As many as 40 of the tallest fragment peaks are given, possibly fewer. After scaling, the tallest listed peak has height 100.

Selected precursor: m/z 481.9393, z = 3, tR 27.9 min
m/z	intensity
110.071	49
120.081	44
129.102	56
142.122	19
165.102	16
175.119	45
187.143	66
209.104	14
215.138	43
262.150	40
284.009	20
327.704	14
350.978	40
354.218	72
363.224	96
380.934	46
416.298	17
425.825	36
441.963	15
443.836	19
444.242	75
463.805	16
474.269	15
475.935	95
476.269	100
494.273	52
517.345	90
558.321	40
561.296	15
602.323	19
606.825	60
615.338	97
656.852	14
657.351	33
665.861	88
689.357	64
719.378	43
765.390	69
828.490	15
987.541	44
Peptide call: LTNKFDAHTIKR
Assignment confidence: almost certain, 99%
Modified residues: none | Theoretical neutral mass: 1442.7994 Da | Error: -2.3 ppm | Backbone bonds with an ion: 9 of 11 | Protein match: Serine/threonine-protein phosphatase 4 regulatory subunit 4 (PPP4R4, Q6NUP7) | Position in protein: 200-211 | Species: Homo sapiens | Precursor neutral mass: 1442.796 Da | Order not fixed by the main ion series: F5-D6, I10-K11
Fragment matches:
mz,ion
175.12,y1
416.30,y3
517.35,y4
327.70,y5++
363.22,y6++
987.54,y8
494.27,y8++
558.32,y9++
615.34,y10++
665.86,y11++
444.24,y11+++
215.14,b2
719.38,b6
354.22,y6-H2O++
606.83,y10-NH3++
656.85,y11-H2O++
657.35,y11-NH3++
187.14,a2
475.94,p-H2O+++
476.27,p-NH3+++
209.10,AH internal
110.07,H immonium
120.08,F immonium

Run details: Sample species: Homo sapiens. Protease: trypsin. Fragmentation was carried out by HCD.